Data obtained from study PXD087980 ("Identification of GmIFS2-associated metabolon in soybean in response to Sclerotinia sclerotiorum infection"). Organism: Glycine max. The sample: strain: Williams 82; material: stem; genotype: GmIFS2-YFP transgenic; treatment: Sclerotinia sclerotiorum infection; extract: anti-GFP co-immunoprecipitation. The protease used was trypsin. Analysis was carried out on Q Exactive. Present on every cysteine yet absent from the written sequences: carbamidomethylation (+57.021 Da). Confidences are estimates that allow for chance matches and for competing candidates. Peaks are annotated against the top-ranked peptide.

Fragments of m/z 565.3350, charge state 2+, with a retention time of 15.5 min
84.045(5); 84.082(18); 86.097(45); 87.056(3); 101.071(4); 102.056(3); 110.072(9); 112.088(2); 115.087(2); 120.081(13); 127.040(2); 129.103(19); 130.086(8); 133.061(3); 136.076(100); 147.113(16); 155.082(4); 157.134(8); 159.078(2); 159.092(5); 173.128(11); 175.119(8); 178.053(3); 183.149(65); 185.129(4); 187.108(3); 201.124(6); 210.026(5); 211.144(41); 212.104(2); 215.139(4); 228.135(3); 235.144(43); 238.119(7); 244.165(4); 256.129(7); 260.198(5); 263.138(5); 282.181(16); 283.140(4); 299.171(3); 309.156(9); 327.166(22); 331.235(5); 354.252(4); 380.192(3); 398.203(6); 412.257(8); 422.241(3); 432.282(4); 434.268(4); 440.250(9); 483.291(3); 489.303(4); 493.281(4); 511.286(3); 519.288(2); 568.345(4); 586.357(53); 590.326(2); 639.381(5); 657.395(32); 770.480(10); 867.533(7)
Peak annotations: imm(K-NH3) (84.082); imm(L/I) (86.097); y1-H2O (129.103); y1-NH3 (130.086); imm(Y) (136.076); y1 (147.113); internal PG (155.082); internal LA-CO (157.134); internal GT (159.078); internal PL-CO (183.149); internal LA (185.129); internal PL (211.144); a2 (235.144); internal PGT-H2O (238.119); internal PGT (256.129); y2 (260.198); b2 (263.138); internal PLA (282.181); internal APGT (327.166); y3 (331.235); y4 (432.282); y9 2+ (434.268); internal PGTAL (440.250); y5 (489.303); y6-H2O (568.345); y6 (586.357); y7-H2O (639.381); y7 (657.395); y8 (770.480); y9 (867.533)
Rank 1: VYPLAPGTALK
ID confidence: 0.99
PTMs: none
Chemical formula: C54H88N12O14
Calculated mass: 1128.6543 Da
Specificity: one end was not made by the enzyme
Stretches of unproven order: V1-Y2